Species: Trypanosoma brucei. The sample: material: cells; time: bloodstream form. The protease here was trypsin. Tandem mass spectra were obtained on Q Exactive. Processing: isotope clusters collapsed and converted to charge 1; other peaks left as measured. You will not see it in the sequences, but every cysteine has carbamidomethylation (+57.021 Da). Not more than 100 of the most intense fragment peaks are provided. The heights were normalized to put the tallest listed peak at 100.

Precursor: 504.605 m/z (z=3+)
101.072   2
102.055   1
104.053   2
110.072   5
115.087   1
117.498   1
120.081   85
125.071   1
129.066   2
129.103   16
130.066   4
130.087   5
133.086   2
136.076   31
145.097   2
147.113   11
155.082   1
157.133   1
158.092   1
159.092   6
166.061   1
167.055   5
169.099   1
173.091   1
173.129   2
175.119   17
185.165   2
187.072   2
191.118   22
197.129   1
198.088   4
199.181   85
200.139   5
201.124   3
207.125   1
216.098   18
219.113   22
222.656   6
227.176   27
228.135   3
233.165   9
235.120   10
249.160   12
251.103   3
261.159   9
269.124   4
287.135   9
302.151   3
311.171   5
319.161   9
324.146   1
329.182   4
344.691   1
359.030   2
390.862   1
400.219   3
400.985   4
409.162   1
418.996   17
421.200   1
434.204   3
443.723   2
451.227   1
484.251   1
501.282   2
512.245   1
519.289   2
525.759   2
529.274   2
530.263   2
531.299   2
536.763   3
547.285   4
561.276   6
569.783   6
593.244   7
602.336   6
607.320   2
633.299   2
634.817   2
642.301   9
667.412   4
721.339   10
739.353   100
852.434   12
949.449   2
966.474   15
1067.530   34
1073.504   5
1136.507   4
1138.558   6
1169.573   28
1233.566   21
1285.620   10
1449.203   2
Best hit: LLFATNLPHWGDK (prob. 99%)
PTMs: none
Formula: C72H106N18O18
Monoisotopic mass: 1510.7932 Da
Explained intensity: 72%
Bond coverage: 9 of 12
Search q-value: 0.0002
Observed mass: 1510.793 Da
Order not shown by the fragments: H9-W10, G11-D12
Fragment ions: 110.072 imm. H | 120.081 imm. F | 129.103 y1-H2O | 130.087 y1-NH3 | 145.097 int AT-CO | 147.113 y1 | 155.082 int AT-H2O | 159.092 imm. W | 173.091 int AT | 191.118 int FA-CO | 198.088 int TN-H2O | 199.181 a2 | 200.139 int NL-CO | 207.125 int PH-CO | 216.098 int TN | 219.113 int FA | 227.176 b2 | 228.135 int NL | 233.165 int LF-CO | 235.120 int PH | 261.159 int LF | 269.124 int ATN-H2O | 287.135 int ATN | 311.171 int TNL-H2O | 319.161 y3 | 324.146 int HW | 329.182 int TNL | 400.219 int ATNL | 421.200 int PHW | 434.204 int FATN | 525.759 y9-NH3^2 | 561.276 y10-NH3^2 | 569.783 y10^2 | 593.244 int PHWGD | 642.301 y5 | 721.339 y6-H2O | 739.353 y6 | 852.434 y7 | 949.449 y8-NH3 | 966.474 y8 | 1067.530 y9 | 1138.558 y10 | 1285.620 y11